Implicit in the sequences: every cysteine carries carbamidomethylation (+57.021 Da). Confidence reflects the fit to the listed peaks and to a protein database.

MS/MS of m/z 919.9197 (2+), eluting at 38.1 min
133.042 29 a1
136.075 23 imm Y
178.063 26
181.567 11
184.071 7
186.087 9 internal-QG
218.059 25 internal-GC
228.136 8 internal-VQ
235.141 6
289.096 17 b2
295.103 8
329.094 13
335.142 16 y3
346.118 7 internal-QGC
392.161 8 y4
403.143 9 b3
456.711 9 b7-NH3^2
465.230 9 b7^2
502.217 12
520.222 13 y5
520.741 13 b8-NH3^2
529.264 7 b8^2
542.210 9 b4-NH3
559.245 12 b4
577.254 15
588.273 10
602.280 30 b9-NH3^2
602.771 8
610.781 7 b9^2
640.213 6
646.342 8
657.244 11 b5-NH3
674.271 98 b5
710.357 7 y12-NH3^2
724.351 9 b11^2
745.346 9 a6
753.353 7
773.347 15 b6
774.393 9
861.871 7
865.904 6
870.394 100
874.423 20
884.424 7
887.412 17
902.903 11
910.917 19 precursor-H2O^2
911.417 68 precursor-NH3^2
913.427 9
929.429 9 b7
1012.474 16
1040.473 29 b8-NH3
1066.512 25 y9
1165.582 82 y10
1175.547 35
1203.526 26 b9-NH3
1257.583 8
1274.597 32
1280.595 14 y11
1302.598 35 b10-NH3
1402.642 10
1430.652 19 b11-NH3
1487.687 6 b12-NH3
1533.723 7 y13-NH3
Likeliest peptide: CQNRDVRQYVQGCGV
Reliability: firm
Molecular formula: C73H119N27O25S2 | Error: -3.4 ppm | Explained intensity: 64% | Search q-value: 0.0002 | Observed mass: 1837.825 Da | Order not fixed by the main ion series: C1-Q2, C13-V15

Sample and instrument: The sample was taken from Homo sapiens. Sample conditions: material: tear fluid; extract: endogenous peptides (10 kDa filtrate). No enzymatic digestion preceded the measurement of these peptides. Acquisition details: instrument Orbitrap Eclipse, fragmentation HCD.